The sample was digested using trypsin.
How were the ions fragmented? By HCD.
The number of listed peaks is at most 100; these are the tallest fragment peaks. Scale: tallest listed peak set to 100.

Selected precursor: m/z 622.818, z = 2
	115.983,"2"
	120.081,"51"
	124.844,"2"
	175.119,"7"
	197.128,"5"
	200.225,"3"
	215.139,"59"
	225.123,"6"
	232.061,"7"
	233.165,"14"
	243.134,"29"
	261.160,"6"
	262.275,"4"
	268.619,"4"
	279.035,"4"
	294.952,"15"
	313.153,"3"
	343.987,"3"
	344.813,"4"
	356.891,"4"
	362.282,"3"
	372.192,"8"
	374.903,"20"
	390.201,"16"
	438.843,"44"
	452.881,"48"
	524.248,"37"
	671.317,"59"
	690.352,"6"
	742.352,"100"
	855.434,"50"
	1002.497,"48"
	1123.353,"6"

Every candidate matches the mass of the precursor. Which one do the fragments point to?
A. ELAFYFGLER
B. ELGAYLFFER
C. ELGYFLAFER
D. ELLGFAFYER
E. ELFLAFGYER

(E)

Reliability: 99%
Fragment matches: 175.119 [y1], 524.248 [y4], 671.317 [y5], 742.352 [y6], 855.434 [y7], 1002.497 [y8], 243.134 [b2], 390.201 [b3], 225.123 [b2-H2O], 372.192 [b3-H2O], 215.139 [a2], 233.165 [internal-LF-CO], 261.160 [internal-LF], 120.081 [immonium F]